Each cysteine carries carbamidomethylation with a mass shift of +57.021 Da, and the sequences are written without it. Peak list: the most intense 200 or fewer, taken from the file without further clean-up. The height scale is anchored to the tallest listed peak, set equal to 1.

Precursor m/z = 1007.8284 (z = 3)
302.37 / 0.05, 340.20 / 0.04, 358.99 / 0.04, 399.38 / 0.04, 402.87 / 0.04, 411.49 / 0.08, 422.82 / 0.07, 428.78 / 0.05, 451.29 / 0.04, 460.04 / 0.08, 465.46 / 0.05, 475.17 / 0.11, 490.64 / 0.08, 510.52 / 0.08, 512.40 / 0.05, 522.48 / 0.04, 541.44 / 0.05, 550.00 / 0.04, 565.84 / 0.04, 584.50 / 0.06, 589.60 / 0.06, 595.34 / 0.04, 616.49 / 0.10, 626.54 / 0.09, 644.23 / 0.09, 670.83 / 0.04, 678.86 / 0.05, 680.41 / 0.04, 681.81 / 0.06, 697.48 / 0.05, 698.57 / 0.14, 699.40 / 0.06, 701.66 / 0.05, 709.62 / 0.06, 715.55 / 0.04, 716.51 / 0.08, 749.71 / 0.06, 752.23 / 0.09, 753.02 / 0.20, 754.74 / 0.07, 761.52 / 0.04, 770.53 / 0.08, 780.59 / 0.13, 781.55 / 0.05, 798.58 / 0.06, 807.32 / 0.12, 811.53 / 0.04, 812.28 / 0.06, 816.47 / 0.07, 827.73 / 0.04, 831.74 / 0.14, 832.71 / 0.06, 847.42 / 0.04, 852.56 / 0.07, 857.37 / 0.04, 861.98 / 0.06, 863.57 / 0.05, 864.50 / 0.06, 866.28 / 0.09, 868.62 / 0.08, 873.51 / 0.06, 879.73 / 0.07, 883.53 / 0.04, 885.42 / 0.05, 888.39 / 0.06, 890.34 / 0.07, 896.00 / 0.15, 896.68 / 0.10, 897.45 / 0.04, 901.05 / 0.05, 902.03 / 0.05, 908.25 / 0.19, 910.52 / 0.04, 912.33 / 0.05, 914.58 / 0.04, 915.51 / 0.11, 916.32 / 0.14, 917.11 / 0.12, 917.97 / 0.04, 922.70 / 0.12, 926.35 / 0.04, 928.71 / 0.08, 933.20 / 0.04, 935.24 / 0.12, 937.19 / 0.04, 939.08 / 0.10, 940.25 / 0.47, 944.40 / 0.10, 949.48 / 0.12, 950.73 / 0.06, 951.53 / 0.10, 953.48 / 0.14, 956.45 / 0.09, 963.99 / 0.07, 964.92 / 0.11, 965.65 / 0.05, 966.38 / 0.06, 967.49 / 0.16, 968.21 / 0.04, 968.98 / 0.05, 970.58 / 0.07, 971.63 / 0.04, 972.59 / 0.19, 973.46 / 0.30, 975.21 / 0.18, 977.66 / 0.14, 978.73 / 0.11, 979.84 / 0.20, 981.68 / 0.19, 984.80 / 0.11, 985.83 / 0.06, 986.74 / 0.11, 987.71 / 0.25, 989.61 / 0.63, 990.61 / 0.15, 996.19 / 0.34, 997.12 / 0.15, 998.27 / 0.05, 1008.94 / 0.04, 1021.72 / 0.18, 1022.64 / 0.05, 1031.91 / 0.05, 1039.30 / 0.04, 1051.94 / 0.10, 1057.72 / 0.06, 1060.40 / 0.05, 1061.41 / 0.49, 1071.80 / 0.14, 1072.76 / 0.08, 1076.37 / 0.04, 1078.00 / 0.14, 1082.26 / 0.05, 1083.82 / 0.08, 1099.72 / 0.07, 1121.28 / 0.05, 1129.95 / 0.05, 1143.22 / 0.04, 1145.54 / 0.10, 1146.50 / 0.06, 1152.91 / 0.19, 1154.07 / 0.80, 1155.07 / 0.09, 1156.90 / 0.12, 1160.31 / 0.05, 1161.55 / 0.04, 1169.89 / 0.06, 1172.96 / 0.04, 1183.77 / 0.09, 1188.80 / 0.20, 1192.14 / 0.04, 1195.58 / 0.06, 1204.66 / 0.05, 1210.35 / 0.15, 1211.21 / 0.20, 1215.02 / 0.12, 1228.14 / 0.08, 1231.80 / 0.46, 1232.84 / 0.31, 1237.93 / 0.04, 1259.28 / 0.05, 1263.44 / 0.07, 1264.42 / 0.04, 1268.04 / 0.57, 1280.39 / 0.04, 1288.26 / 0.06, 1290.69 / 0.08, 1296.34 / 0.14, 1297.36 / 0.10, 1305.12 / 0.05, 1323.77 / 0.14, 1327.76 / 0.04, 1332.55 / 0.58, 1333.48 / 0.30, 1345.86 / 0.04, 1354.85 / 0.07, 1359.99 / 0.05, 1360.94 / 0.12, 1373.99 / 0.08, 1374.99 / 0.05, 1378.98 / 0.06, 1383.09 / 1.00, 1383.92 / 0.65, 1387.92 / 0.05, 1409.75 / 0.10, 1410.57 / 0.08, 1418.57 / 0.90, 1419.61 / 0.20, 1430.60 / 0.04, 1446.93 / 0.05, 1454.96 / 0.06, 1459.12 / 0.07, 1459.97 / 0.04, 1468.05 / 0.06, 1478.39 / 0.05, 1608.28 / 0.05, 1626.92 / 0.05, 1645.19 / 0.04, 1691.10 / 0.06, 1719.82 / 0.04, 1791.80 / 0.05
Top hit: not identified
Measured neutral mass: 3020.463 Da

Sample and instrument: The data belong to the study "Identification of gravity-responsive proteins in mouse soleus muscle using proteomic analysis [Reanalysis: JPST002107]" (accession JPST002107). Species of origin: Mus musculus. Proteins were subjected to digestion with trypsin. Peptides were fragmented with CID and the spectra were recorded on LTQ Orbitrap Elite. Fragment m/z values are accurate only to about 0.5.